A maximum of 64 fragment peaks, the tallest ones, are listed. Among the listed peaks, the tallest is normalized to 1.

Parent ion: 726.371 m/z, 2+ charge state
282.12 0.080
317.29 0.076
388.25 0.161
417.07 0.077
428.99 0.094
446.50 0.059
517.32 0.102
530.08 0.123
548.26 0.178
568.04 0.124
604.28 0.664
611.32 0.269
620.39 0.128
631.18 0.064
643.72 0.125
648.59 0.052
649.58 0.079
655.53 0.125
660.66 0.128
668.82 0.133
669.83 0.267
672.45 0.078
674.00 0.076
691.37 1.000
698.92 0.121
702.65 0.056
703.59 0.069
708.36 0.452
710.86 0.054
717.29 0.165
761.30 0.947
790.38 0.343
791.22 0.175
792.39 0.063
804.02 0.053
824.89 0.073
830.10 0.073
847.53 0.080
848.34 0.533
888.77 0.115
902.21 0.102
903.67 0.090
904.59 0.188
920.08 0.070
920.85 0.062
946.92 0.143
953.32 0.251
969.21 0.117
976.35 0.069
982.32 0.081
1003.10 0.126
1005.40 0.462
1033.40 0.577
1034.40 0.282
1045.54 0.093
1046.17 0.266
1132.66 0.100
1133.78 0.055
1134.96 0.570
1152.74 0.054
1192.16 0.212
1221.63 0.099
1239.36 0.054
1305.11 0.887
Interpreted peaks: 691.37 y7 | 761.30 b7 | 604.28 y6 | 848.34 b8 | 1005.40 y10 | 790.38 y8 | 611.32 y12-H2O 2+ | 669.83 y13 2+ | 548.26 b5 | 791.22 y8 13C | 717.29 precursor-H2O 2+ | 388.25 y4 | 620.39 y12 2+ | 517.32 y5 | 1221.63 y12-H2O | 282.12 b3-H2O | 317.29 y3
Interpretation: [Acetyl]-AVSFTNVSSEAGLK
Chance of being right: 99%
Molecular formula: C63H102N16O23
Calculated mass: 1450.7304 Da
Share of listed intensity explained: 45%
Observed mass: 1450.727 Da
Order taken from the database: S3-F4, G12-K14

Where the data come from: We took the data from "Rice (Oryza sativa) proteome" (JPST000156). The analysed material came from Oryza sativa. Sample conditions: material: undifferentiated cultured cells; extract: tryptic digest; fraction: IEF fraction 1. Proteolysis: trypsin. What were the spectra measured on? LTQ Orbitrap. Fragment m/z values are accurate only to about 0.5.